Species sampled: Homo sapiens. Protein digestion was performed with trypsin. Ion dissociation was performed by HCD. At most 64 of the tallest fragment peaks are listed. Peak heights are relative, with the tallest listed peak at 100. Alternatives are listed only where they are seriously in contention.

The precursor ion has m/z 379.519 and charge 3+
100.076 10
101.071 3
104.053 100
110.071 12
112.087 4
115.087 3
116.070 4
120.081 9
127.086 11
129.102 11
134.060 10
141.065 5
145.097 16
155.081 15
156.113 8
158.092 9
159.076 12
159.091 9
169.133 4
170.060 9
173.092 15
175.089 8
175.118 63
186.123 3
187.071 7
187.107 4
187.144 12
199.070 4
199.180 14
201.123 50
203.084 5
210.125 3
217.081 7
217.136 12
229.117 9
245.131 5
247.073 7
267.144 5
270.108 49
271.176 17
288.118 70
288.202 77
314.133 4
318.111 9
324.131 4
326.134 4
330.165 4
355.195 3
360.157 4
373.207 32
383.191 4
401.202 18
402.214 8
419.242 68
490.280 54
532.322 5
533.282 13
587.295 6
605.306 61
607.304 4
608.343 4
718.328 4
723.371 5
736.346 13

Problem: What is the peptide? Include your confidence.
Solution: ATDIMDAMLR
How sure: 99%
Runners-up: none in contention

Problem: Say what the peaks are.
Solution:
mz,ion
104.053,imm M
112.087,imm R-NH3
145.097,a2
155.081,b2-H2O
158.092,y1-NH3
159.076,internal DA-CO
173.092,b2
175.089,internal AM-CO
175.118,y1
187.071,internal DA
199.070,internal TD-H2O
201.123,internal DI-CO
203.084,internal AM
210.125,y3^2
217.081,internal TD
217.136,internal IM-CO
229.117,internal DI
245.131,internal IM
247.073,internal MD
270.108,b3-H2O
271.176,y2-NH3
288.118,b3
288.202,y2
318.111,internal MDA
330.165,internal TDI
360.157,internal DIM
373.207,a4
383.191,b4-H2O
401.202,b4
402.214,y3-NH3
419.242,y3
490.280,y4
587.295,y5-H2O
605.306,y5
736.346,y6

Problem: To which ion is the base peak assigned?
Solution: For m/z 104.053, the assignment is imm M: the immonium ion of methionine.

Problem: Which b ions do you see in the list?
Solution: b2, b3 and b4.